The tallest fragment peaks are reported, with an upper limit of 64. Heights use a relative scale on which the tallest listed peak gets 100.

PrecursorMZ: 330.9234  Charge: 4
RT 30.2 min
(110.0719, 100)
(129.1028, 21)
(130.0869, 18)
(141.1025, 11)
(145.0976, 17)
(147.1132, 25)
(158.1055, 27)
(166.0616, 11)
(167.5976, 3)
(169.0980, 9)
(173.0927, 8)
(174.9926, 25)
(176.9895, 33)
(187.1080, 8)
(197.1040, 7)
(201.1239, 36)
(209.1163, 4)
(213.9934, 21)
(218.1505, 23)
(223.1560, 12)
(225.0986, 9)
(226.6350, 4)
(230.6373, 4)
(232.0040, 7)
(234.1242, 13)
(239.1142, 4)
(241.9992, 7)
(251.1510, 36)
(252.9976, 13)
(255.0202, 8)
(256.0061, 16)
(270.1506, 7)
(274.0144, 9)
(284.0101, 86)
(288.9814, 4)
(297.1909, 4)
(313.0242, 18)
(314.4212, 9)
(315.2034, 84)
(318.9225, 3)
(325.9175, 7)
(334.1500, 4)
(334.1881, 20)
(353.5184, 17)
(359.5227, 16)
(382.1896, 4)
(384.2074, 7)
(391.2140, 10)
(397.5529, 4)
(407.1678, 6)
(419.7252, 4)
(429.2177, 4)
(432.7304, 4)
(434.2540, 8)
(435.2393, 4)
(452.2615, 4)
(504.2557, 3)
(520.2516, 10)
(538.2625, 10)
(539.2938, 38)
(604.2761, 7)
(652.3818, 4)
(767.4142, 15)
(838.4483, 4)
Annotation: y1 (147.1132), y2 (218.1505), y3 (315.2034), y3++ (158.1055), y4 (452.2615), y4++ (226.6350), y5 (539.2938), y5++ (270.1506), y6 (652.3818), y7 (767.4142), y7++ (384.2074), y8 (838.4483), y8++ (419.7252), y10+++ (359.5227), b3 (382.1896), y1-H2O (129.1028), y1-NH3 (130.0869), y2-NH3 (201.1239), y3-H2O (297.1909), y4-H2O (434.2540), y4-NH3 (435.2393), int PA-CO (141.1025), int TA-CO (145.0976), int PA (169.0980), int TA (173.0927), int SH-CO (197.1040), int LH-CO (223.1560), int SH (225.0986), int HT (239.1142), int LH (251.1510), imm(H) (110.0719)
Assignment: MLHTADISHPAK
How sure: 99%
PTMs: none
Chemical formula: C57H93N17O17S
Precursor mass error: -0.8 ppm
Matched intensity: 58%
Protein match: Dual specificity calcium/calmodulin-dependent 3',5'-cyclic nucleotide phosphodiesterase 1C (PDE1C, Q14123)
Species: Homo sapiens
Measured neutral mass: 1319.664 Da
Residues the ladder does not order: M1-L2

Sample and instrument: The sample comes from Homo sapiens. Note that fragmentation was by HCD.